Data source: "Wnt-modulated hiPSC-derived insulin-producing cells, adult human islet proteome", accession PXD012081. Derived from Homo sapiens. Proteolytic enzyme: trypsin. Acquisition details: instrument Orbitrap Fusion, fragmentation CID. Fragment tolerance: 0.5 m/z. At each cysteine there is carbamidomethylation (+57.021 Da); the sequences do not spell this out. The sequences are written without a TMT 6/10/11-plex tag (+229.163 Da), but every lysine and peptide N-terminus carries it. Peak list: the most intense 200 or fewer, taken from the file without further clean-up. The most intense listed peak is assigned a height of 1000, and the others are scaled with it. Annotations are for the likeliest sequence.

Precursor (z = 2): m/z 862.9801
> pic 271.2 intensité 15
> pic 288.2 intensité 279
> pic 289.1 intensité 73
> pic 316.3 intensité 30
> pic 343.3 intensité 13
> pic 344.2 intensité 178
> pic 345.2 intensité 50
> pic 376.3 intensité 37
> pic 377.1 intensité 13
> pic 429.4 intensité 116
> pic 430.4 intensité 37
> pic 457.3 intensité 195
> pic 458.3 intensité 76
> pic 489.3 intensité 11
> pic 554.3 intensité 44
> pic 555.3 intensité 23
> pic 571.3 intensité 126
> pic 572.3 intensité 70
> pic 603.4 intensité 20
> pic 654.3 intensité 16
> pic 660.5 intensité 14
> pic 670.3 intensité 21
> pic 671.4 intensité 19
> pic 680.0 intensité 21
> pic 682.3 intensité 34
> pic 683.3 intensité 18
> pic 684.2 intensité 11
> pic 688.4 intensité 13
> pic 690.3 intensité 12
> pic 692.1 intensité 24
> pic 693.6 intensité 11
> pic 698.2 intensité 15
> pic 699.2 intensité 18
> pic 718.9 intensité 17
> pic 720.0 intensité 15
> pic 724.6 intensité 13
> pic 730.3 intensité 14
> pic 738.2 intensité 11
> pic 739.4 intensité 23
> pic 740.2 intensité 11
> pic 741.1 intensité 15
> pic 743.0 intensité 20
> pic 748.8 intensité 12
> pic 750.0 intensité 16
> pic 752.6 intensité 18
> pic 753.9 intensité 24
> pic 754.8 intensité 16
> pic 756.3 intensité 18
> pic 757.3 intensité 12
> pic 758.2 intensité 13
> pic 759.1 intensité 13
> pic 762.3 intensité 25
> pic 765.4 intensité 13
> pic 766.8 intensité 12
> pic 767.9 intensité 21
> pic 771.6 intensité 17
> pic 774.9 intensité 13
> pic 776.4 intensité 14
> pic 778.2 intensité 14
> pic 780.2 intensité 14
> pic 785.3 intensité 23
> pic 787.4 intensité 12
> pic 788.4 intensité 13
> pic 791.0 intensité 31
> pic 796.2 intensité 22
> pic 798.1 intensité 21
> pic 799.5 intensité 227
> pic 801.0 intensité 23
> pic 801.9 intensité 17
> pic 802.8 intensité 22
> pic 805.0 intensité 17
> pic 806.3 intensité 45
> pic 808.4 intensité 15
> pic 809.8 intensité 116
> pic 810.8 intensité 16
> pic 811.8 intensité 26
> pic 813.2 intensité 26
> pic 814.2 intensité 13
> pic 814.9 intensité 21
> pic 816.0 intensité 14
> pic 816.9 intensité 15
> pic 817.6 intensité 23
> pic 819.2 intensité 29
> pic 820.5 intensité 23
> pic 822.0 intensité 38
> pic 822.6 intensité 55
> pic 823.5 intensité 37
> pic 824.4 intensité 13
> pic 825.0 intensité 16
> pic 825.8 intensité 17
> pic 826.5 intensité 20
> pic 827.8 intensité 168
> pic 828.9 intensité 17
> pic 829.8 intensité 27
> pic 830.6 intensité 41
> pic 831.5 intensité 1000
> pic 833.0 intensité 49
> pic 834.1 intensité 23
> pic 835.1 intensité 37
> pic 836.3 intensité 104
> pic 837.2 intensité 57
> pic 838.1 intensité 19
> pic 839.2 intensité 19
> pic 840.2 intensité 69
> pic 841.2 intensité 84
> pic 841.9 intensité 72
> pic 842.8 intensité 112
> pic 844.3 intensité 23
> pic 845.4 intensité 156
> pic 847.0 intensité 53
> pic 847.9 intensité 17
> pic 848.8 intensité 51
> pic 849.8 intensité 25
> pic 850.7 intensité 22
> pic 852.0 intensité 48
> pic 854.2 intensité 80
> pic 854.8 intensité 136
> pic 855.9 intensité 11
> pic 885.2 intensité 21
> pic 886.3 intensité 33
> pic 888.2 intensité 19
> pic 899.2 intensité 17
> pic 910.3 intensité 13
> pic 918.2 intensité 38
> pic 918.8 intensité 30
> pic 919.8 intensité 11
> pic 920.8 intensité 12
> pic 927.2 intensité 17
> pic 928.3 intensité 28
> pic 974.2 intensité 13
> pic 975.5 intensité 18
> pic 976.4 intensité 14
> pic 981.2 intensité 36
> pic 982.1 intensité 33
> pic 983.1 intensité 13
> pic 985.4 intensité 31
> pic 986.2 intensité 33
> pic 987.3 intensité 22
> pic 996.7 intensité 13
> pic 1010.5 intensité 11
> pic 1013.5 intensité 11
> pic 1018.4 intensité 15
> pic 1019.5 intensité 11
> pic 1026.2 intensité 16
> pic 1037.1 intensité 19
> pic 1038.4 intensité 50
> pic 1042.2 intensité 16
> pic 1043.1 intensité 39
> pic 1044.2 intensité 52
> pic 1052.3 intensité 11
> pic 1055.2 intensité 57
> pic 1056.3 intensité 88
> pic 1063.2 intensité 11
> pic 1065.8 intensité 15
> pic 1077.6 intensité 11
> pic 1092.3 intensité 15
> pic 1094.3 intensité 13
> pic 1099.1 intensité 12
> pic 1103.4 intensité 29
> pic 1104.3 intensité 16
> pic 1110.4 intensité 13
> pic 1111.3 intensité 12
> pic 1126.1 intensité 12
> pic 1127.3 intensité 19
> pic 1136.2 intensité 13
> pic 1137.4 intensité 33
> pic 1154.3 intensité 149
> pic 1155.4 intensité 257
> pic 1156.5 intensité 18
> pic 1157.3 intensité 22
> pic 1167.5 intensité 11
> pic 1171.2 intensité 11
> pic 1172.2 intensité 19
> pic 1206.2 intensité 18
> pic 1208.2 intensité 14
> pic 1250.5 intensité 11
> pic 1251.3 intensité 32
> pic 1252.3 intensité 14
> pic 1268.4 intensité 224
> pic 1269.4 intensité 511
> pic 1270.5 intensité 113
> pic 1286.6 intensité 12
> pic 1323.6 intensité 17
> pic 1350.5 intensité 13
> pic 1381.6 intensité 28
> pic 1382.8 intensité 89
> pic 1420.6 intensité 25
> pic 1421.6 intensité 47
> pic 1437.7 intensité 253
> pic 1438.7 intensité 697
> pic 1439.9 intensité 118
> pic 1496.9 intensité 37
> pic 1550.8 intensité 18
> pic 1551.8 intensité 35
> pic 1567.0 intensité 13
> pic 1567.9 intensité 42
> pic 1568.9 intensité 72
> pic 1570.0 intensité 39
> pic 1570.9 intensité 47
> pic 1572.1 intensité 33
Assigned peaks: 288.2 [y2], 571.3 [y5], 670.3 [y6], 1268.4 [y12], 1381.6 [y13], 344.2 [b1], 457.3 [b2], 682.3 [b4], 739.4 [b5], 1437.7 [b12], 1420.6 [b12-NH3], 316.3 [a1], 429.4 [a2], 1154.3 [b9 or y11-NH3], 854.8 [parent-NH3^2], 458.3 [b2+i], 683.3 [b4+i], 740.2 [b5+i]
Peptide matches:
* NLPQGTSQVPADLR 99%
Elemental formula: C71[13C]4H126N21[15N]O24
Calculated mass: 1723.9420 Da
Intensity explained: 20%
Bonds covered: 7 of 13
From protein: Guanylate cyclase soluble subunit alpha-2 (GUCY1A2, P33402)
Observed mass: 1723.946 Da